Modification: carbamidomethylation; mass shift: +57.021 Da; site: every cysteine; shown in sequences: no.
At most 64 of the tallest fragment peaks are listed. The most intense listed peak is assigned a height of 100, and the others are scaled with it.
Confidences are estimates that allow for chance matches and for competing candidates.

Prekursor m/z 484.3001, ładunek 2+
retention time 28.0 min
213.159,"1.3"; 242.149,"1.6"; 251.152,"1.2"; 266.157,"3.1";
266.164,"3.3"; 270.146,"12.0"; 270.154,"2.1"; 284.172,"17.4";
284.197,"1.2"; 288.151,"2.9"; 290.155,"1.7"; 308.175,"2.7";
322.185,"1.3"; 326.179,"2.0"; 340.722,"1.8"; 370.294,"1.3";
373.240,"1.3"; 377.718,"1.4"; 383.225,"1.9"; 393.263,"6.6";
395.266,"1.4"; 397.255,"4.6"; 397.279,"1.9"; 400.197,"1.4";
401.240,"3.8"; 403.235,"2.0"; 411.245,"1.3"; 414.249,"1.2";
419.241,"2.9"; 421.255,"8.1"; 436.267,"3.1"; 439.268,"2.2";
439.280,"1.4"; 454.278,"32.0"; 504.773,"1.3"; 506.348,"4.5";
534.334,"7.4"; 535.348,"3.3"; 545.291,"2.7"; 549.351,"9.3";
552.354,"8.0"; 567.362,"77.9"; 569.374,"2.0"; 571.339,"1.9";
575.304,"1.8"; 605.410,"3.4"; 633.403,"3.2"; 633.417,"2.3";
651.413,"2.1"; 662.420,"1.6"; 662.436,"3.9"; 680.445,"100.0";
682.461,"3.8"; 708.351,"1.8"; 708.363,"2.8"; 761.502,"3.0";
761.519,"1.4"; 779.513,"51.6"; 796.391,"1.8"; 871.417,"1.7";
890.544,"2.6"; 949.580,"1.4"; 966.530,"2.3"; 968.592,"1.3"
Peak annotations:
213.159	int(VI)
251.152	int(LH)
270.146	b3-H2O
284.172	y2
284.197	int(IIG)
288.151	b3
340.722	y6 2+
383.225	b4-H2O
397.255	y3
397.279	int(IIGL)
401.240	b4
411.245	b8 2+
421.255	int(IGLH)
436.267	y4-H2O
454.278	y4
567.362	y5
571.339	b6
680.445	y6
779.513	y7
Candidates, best first:
* STVIIGLHK - 99%
Mods: none
Chemical formula: C44H78N12O12
Bond coverage: 7 of 8
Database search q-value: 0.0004
Residues the ladder does not order: S1-T2

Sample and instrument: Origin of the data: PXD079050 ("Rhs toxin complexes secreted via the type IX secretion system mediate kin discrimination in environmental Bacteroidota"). Taxon: Chryseobacterium nematophagum. The enzyme used for digestion was trypsin. The data come from timsTOF HT.